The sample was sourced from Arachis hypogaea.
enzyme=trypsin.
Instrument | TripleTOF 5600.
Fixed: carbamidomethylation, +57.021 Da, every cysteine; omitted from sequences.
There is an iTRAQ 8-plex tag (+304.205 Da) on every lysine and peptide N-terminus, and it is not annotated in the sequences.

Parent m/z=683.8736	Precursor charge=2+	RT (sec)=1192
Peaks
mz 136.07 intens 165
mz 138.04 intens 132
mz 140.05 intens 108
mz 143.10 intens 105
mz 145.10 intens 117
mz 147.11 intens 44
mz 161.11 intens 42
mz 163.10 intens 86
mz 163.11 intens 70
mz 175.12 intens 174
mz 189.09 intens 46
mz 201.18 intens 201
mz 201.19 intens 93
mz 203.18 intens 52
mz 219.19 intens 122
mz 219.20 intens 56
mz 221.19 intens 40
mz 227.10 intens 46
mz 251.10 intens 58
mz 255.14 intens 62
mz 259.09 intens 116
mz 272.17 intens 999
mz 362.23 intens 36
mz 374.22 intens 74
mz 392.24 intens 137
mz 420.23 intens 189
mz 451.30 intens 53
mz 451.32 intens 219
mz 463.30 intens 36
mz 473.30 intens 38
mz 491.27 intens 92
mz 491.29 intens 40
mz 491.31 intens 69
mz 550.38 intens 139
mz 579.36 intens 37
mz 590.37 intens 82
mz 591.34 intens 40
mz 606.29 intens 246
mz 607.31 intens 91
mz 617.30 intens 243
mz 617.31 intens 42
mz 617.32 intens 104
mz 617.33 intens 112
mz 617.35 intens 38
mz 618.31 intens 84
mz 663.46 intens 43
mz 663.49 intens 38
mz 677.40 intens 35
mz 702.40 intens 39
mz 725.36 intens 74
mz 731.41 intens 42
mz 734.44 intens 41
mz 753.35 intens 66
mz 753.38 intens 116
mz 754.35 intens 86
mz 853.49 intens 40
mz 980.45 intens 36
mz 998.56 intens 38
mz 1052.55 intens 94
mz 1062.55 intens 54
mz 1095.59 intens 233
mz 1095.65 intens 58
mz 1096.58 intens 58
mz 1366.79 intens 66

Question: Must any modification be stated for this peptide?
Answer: Nope.

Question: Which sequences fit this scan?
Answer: SVVSGFVDPR
Conf.: high, 99%
Next best: n/a

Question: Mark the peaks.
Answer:
y2 272.17
b8 1095.59
y1 175.12
b1 392.24
b2 491.31
y2-NH3 255.14
b5 734.44
b2-H2O 473.30
b4 677.40

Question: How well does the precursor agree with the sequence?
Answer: Calculated m/z 683.8852 implies an error of -17.0 ppm.

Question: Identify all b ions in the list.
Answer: b1, b2, b4, b5 and b8.

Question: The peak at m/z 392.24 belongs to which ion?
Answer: At m/z 392.24 the ion is b1, which denotes the first residue (S), charge 1+.

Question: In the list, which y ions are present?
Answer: y1 and y2.